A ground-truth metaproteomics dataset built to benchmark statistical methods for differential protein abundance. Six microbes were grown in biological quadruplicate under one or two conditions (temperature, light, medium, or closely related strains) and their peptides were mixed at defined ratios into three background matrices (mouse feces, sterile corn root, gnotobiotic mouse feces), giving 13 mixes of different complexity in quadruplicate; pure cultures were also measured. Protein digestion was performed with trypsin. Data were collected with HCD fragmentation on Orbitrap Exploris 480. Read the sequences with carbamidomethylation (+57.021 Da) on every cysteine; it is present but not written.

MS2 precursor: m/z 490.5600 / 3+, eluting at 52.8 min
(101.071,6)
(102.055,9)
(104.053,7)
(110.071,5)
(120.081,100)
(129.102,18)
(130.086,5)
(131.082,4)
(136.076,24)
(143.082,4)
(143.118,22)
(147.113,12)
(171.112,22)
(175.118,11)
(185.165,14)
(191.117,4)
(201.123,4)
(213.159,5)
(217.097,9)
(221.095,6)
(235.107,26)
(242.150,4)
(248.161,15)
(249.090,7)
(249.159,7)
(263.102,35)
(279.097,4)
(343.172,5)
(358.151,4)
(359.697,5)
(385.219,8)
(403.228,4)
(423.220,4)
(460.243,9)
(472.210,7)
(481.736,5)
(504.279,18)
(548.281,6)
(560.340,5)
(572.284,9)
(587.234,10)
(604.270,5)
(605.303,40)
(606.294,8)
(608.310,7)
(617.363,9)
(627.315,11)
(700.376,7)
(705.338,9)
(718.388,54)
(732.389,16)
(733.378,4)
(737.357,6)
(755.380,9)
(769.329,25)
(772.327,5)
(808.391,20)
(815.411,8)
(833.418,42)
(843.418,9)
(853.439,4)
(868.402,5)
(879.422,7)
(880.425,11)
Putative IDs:
* RADEDQGAGFFEK	99%
Molecular formula: C63H92N18O23; Monoisotopic mass: 1468.6583 Da; Precursor mass error: -0.1 ppm; Bond coverage: 8 of 12; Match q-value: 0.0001; Stretches of unproven order: R1-D3, G9-F10, F11-E12
Annotated peaks:
- immonium Q, 101.07
- immonium E, 102.06
- immonium F, 120.08
- y1-H2O, 129.10
- y1-NH3, 130.09
- y1, 147.11
- b3, 343.17
- b6²⁺, 358.15
- y3, 423.22
- b4, 472.21
- b5, 587.23
- y5, 627.32
- y7-H2O, 737.36
- y7, 755.38
- b7, 772.33